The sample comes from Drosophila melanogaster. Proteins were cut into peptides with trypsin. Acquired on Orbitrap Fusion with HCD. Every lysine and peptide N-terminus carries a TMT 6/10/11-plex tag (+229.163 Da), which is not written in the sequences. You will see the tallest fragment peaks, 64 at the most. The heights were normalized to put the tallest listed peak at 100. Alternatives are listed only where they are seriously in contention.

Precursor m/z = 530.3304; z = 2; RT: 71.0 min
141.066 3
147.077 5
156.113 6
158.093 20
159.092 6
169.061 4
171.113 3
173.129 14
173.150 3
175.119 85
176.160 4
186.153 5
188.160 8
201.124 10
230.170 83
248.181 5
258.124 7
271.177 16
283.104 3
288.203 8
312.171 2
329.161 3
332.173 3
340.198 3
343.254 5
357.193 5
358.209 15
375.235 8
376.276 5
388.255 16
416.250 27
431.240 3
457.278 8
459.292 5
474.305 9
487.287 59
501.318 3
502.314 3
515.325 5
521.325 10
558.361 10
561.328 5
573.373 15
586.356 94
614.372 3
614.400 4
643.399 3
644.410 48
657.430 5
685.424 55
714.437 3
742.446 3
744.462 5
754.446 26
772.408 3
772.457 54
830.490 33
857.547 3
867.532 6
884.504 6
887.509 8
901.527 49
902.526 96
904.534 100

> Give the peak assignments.
175.119,y1
288.203,y2
375.235,y3
474.305,y4
573.373,y5
644.410,y6
416.250,b1
487.287,b2
586.356,b3
685.424,b4
772.457,b5
158.093,y1-NH3
271.177,y2-NH3
358.209,y3-NH3
457.278,y4-NH3
754.446,b5-H2O
867.532,b6-H2O
388.255,a1
459.292,a2
558.361,a3
657.430,a4
744.462,a5
521.325,precursor-H2O^2
171.113,internal-AV
173.129,internal-SL-CO
201.124,internal-SL
159.092,imm. W
230.170,whole tag

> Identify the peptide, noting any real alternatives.
WAVVSLR
Reliability: 99%
Other possibilities: none in contention

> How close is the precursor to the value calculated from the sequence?
Since the calculated m/z is 530.3293, the error works out to +2.2 ppm.

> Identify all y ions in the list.
y1, y2, y3, y4, y5 and y6.

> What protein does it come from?
UDP-glucose 4-epimerase (Gale, Q9W0P5), residues 179 to 185.